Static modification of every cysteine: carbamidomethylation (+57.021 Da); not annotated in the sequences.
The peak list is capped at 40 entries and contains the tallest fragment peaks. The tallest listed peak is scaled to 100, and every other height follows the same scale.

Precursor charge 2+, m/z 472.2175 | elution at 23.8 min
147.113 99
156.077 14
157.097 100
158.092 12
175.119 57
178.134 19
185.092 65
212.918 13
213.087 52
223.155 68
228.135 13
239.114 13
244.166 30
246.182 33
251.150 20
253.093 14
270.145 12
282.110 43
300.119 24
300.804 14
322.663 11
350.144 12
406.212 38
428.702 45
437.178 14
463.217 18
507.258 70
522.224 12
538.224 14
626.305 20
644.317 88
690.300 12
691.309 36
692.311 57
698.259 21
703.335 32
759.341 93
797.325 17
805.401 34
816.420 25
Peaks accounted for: y1 147.113, a2 157.097, b2 185.092, int PD 213.087, int HT 239.114, y2 246.182, int DH 253.093, b3-H2O 282.110, b3 300.119, y5++ 322.663, int PDH 350.144, y3 406.212, y7++ 428.702, b4 437.178, precursor-H2O++ 463.217, y4 507.258, b5 538.224, y5-H2O 626.305, y5 644.317, b6 698.259, y6 759.341, b7 797.325
First choice: SPDHTCVK
Conf.: 99%
Mods: only the fixed ones; Calculated mass: 942.4229 Da; Mass error: -2.6 ppm; Bonds covered: 7 of 7; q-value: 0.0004; Neutral mass: 942.420 Da; Termini: one end was not made by the enzyme; Residues whose order the peaks leave open: none

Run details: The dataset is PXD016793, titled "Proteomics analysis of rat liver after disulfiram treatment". Sample: Rattus norvegicus. Experimental condition: strain: Sprague-Dawley; material: liver; treatment: none (standard diet alone); dose: 0 mg/kg body weight; medium: standard diet; time: 12 weeks. Proteolysis: trypsin. Fragment spectra were generated by HCD and measured on Q Exactive.